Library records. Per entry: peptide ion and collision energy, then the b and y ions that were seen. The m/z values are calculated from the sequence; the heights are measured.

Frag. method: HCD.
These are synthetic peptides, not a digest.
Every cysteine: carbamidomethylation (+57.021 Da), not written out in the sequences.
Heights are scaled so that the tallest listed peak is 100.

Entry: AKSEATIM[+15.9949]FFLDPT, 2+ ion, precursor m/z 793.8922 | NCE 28
1370.666(18.5%) b12
1255.639(5.4%) b11
1171.570(0.8%) y10
1142.555(5.7%) b10
995.487(7.1%) b9
886.401(0.7%) y7
848.418(4.8%) b8
739.366(1.3%) y6
701.383(8.0%) b7
685.837(0.8%) b12 2+
628.323(1.2%) b11 2+
592.298(0.9%) y5
588.299(3.7%) b6
571.781(0.8%) b10 2+
498.247(0.8%) b9 2+
487.251(3.2%) b5
445.229(0.8%) y4
424.713(2.4%) b8 2+
416.214(1.9%) b4
332.145(15.3%) y3
287.171(0.9%) b3
217.118(100.0%) y2
200.139(2.6%) b2
120.066(1.2%) y1

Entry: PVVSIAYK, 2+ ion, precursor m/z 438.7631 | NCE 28
779.466(35.6%) y7
680.398(100.0%) y6
581.329(25.2%) y5
567.350(4.6%) b6
496.313(1.5%) b5
494.297(5.5%) y4
383.229(3.3%) b4
381.213(11.2%) y3
340.703(0.7%) y6 2+
310.176(16.4%) y2
296.197(9.1%) b3
197.128(48.9%) b2
147.113(15.8%) y1

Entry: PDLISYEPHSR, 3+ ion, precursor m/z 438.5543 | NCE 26
988.485(6.1%) y8
875.401(52.4%) y7
818.393(3.7%) b7
788.369(16.9%) y6
689.350(5.8%) b6
625.305(18.1%) y5
608.801(12.3%) y10 2+
551.288(11.7%) y9 2+
526.287(12.3%) b5
496.263(100.0%) y4
494.746(24.5%) y8 2+
438.204(34.2%) y7 2+
399.210(12.5%) y3
394.688(9.5%) y6 2+
326.171(28.7%) b3
313.156(2.4%) y5 2+
262.151(8.7%) y2
248.635(62.6%) y4 2+
213.087(43.0%) b2
200.109(3.8%) y3 2+
175.119(2.2%) y1

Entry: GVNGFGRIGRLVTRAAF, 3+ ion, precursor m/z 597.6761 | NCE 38
858.458(4.1%) b9
817.966(14.9%) y15 2+
801.437(22.6%) b8
777.462(13.7%) y7
760.944(9.8%) y14 2+
664.383(14.6%) b13 2+
664.378(14.6%) y6
630.388(3.9%) y11 2+
565.309(8.1%) y5
564.325(6.3%) b11 2+
552.338(9.4%) y10 2+
507.783(19.8%) b10 2+
495.796(4.9%) y9 2+
467.285(4.1%) y8 2+
464.262(3.0%) y4
328.162(6.5%) b4
271.140(4.9%) b3
237.123(9.7%) y2
166.086(100.0%) y1
157.097(26.1%) b2

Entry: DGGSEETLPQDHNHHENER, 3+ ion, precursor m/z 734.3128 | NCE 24
1014.941(3.6%) y17 2+
986.431(6.9%) y16 2+
942.915(24.5%) y15 2+
878.393(42.1%) y14 2+
813.872(51.5%) y13 2+
789.326(8.1%) b8
763.348(26.9%) y12 2+
706.806(100.0%) y11 2+
676.242(7.3%) b7
658.280(6.1%) y10 2+
575.194(5.9%) b6
536.737(5.5%) y8 2+
468.208(2.5%) y7 2+
446.152(7.5%) b5
317.109(10.6%) b4
230.077(8.5%) b3
173.056(3.1%) b2

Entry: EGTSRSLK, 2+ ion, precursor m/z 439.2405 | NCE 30
748.431(17.2%) y7
731.368(30.0%) b7
691.410(17.4%) y6
618.284(10.0%) b6
590.362(15.2%) y5
503.330(2.7%) y4
374.719(24.7%) y7 2+
346.208(11.0%) y6 2+
260.197(9.5%) y2
187.071(22.0%) b2
147.113(100.0%) y1

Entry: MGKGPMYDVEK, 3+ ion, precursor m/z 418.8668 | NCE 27
938.429(59.0%) y8
881.407(12.1%) y7
653.314(43.4%) y5
602.279(15.8%) b6
562.276(100.0%) y10 2+
490.251(41.0%) y4
375.224(25.3%) y3
276.155(16.1%) y2
147.113(49.9%) y1

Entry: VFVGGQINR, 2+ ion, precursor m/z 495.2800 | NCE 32
890.484(11.8%) y8
743.416(96.9%) y7
644.347(100.0%) y6
587.326(15.1%) y5
530.305(2.8%) y4
445.746(0.8%) y8 2+
403.234(1.0%) b4
402.246(4.6%) y3
372.212(3.5%) y7 2+
346.213(1.4%) b3
322.677(0.3%) y6 2+
294.167(0.3%) y5 2+
289.162(3.0%) y2
265.656(0.2%) y4 2+
247.144(53.0%) b2
175.119(4.2%) y1

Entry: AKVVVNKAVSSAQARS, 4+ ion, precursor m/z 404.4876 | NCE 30
810.520(5.2%) b8
805.416(1.9%) y8
706.348(2.5%) y7
619.316(3.7%) y6
611.388(7.1%) b6
542.330(3.5%) b11 2+
532.284(11.6%) y5
497.345(10.2%) b5
461.247(100.0%) y4
455.298(2.5%) b9 2+
405.763(5.1%) b8 2+
398.276(18.5%) b4
333.188(81.0%) y3
299.208(15.3%) b3
266.646(3.0%) y5 2+
262.151(7.8%) y2
231.127(3.6%) y4 2+
200.139(21.9%) b2
167.098(1.3%) y3 2+
106.050(7.0%) y1

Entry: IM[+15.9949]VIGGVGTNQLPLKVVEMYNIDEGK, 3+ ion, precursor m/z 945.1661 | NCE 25
1634.846(8.7%) y14
1296.614(7.2%) y11
1287.186(68.1%) y24 2+
1237.652(56.2%) y23 2+
1197.546(8.0%) y10
1181.110(100.0%) y22 2+
1152.599(23.6%) y21 2+
1124.088(9.8%) y20 2+
1098.477(9.7%) y9
1074.554(37.8%) y19 2+
1046.043(5.0%) y18 2+
995.519(3.7%) y17 2+
969.435(6.1%) y8
874.469(2.5%) y15 2+
838.394(6.9%) y7
817.927(12.3%) y14 2+
712.858(1.9%) y12 2+
686.391(10.2%) b7
675.331(7.7%) y6
587.322(4.3%) b6
561.288(2.8%) y5
530.301(6.2%) b5
473.279(25.8%) b4
448.204(9.8%) y4
360.195(93.7%) b3
333.177(10.5%) y3
261.127(94.0%) b2
204.134(5.1%) y2
147.113(2.5%) y1

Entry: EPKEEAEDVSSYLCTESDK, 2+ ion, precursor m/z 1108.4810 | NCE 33
1732.722(7.7%) y15
1603.679(20.3%) y14
1532.642(22.9%) y13
1403.599(39.1%) y12
1364.585(2.9%) b12
1288.573(43.3%) y11
1189.504(100.0%) y10
1102.472(39.4%) y9
1043.960(52.4%) y18 2+
1027.458(11.0%) b9
1015.440(28.5%) y8
995.433(62.9%) y17 2+
928.389(11.5%) b8
852.377(60.1%) y7
813.362(7.4%) b7
739.293(88.9%) y6
702.303(7.8%) y12 2+
684.320(12.6%) b6
613.283(8.6%) b5
579.262(50.6%) y5
484.240(18.9%) b4
478.214(29.2%) y4
355.198(16.0%) b3
349.172(52.2%) y3
262.140(18.4%) y2
147.113(17.7%) y1

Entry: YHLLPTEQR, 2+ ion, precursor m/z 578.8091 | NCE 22
856.489(100.0%) y7
854.441(4.9%) b7
743.405(55.6%) y6
630.321(83.5%) y5
527.298(45.3%) b4
497.277(35.0%) y8 2+
414.214(55.9%) b3
303.178(6.0%) y2
301.130(91.3%) b2
175.119(1.4%) y1